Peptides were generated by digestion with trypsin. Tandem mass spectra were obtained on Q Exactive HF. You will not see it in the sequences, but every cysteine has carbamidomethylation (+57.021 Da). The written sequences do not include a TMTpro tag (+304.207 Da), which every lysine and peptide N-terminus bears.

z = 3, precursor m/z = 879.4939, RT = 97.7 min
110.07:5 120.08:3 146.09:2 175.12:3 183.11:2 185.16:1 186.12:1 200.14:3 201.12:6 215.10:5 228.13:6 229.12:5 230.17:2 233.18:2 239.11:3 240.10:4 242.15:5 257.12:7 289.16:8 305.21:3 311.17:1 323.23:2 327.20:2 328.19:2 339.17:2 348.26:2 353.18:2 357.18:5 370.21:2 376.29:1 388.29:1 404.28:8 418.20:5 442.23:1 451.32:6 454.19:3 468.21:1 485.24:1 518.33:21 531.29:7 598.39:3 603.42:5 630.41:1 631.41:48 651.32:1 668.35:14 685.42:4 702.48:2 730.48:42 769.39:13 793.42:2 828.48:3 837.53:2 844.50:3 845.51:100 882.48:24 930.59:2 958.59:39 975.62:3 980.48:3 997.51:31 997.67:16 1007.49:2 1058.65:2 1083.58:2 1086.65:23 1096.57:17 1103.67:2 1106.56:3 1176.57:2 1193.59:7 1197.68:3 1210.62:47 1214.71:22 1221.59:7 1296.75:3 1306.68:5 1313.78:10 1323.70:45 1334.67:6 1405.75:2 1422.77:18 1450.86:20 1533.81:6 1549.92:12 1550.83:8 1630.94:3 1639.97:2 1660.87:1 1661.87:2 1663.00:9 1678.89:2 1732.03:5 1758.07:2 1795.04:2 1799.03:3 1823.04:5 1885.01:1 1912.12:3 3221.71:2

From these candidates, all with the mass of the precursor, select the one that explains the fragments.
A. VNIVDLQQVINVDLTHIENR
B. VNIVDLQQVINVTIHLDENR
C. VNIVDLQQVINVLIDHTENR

The answer is VNIVDLQQVINVDLTHIENR, option A. Matching b and y ions: 24 for A, 20 for B and 20 for C.

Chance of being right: 0.99
Fragment annotation:
m/z 175.12: y1 +R
m/z 289.16: y2 +N
m/z 418.20: y3 +E
m/z 531.29: y4 +I
m/z 668.35: y5 +H
m/z 769.39: y6 +T
m/z 882.48: y7 +L
m/z 997.51: y8 +D
m/z 1096.57: y9 +V
m/z 1210.62: y10 +N
m/z 1323.70: y11 +I
m/z 1422.77: y12 +V
m/z 1550.83: y13 +Q
m/z 1678.89: y14 +Q
m/z 404.28: b1 +V
m/z 518.33: b2 +N
m/z 631.41: b3 +I
m/z 730.48: b4 +V
m/z 845.51: b5 +D
m/z 958.59: b6 +L
m/z 1086.65: b7 +Q
m/z 1214.71: b8 +Q
m/z 1313.78: b9 +V
m/z 1639.97: b12 +INV
m/z 651.32: y5-NH3
m/z 980.48: y8-NH3
m/z 1193.59: y10-NH3
m/z 1306.68: y11-NH3
m/z 1405.75: y12-NH3
m/z 1533.81: y13-NH3
m/z 1660.87: y14-H2O
m/z 1661.87: y14-NH3
m/z 828.48: b5-NH3
m/z 1197.68: b8-NH3
m/z 1296.75: b9-NH3
m/z 376.29: a1
m/z 603.42: a3
m/z 702.48: a4
m/z 930.59: a6
m/z 1058.65: a7
m/z 200.14: int NI-CO
m/z 201.12: int DL-CO
m/z 215.10: int VD
m/z 228.13: int NI
m/z 229.12: int DL
m/z 239.11: int TH
m/z 242.15: int LQ
m/z 257.12: int QQ
m/z 327.20: int NIV
m/z 328.19: int IVD
m/z 357.18: int DLQ
m/z 370.21: int LQQ
m/z 442.23: int NIVD
m/z 485.24: int DLQQ
m/z 110.07: imm. H
m/z 305.21: intact tag